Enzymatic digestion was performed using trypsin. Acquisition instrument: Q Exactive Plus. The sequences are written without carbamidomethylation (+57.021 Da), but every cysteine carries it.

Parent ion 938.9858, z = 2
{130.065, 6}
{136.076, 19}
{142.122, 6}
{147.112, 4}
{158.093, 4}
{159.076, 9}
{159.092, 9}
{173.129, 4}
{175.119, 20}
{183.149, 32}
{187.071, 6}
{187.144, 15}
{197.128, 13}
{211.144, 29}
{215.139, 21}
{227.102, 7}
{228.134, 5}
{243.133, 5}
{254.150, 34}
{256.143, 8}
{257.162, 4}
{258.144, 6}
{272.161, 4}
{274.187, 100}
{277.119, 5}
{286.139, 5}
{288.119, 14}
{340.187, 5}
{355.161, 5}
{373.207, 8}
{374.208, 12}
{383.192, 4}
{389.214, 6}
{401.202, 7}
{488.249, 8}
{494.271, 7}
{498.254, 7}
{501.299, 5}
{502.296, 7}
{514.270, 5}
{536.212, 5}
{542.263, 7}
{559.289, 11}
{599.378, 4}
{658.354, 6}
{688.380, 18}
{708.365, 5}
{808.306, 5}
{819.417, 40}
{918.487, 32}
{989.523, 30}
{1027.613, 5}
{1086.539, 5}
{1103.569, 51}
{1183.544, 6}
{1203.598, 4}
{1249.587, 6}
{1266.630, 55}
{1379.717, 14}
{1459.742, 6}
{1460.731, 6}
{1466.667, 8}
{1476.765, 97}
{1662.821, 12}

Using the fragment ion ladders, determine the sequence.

Neutral mass 1875.957 Da (precursor m/z 938.9858, 2+).

Series: y; read from: C-terminus; start: water plus a proton (19.018):
y1 175.119: +156.101 = R
y2 274.187: +99.068 = V
y3 389.214: +115.027 = D
y4 502.296: +113.082 = L/I
y5 688.380: +186.084 = W
y6 819.417: +131.037 = M
y7 918.487: +99.070 = V
y8 989.523: +71.036 = A
y9 1103.569: +114.046 = N
y10 1266.630: +163.061 = Y
y11 1379.717: +113.087 = L/I
y12 1476.765: +97.048 = P
y14 1662.821: +186.056 = possibly A + D, or E + G (order not shown)
Subtract the last y ion from the whole peptide (MH+): 214.14 = possibly L/I + T (order not shown)

b series (read from the N-terminus; start 1.007, a proton):
b2 215.139: +214.132 = possibly L/I + T (order not shown)
b3 272.161: +57.022 = G
b4 401.202: +129.041 = E
b5 498.254: +97.052 = P

These singly charged ions give only part of the sequence: [gap 214.132]GEPLYNAVMWLDVR. I and L are not distinguished.

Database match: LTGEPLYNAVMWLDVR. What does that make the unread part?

Gap 214.132 -> LT (214.132)
The whole peptide comes to 1875.955 Da, against 1875.957 measured.

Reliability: very high, 99%
Peaks accounted for:
immonium Y	136.076
y1-NH3	158.093
TG internal	159.076
immonium W	159.092
y1	175.119
PL-CO internal	183.149
GE internal	187.071
a2	187.144
b2-H2O	197.128
PL internal	211.144
b2	215.139
EP internal	227.102
b3-H2O	254.150
y2-NH3	257.162
b3	272.161
y2	274.187
TGE internal	288.119
EPL internal	340.187
a4	373.207
PLY internal	374.208
b4-H2O	383.192
y3	389.214
b4	401.202
PLYN internal	488.249
b5	498.254
y4	502.296
PLYNA internal	559.289
PLYNAV internal	658.354
y5	688.380
y6	819.417
y7	918.487
y8	989.523
y9-NH3	1086.539
y9	1103.569
y10	1266.630
y11	1379.717
y12-NH3	1459.742
y12	1476.765
y14	1662.821